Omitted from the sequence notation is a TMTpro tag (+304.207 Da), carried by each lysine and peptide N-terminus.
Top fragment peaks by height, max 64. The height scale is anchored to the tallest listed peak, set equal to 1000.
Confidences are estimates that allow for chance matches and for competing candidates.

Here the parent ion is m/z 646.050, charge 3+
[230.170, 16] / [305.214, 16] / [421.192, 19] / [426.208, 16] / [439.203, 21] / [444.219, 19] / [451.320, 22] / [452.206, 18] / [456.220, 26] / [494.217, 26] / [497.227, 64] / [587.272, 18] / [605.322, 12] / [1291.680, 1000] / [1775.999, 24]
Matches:
1) NADGYKLDK 0.90
Backbone bonds with an ion: 2 of 8 | From protein: Eukaryotic translation initiation factor 3 subunit B (Eif3b, Q8JZQ9) | Location: 238-246 | Protein's organism: Mus musculus | Order taken from the database: N1-D3, G4-D8
Peak labels: 305.214 -> whole tag; 451.320 -> y1; 605.322 -> b3

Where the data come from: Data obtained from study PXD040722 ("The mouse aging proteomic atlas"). Species of origin: Mus musculus. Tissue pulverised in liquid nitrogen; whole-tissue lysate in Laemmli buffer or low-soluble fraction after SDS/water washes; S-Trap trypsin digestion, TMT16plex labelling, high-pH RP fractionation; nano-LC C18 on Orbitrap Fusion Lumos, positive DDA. Experimental condition: strain: C57BL/6J; genotype: wild type; mixed in run: ages 6, 15, 24 and 30 months. For digestion, trypsin was used. These spectra were measured on Orbitrap Fusion Lumos.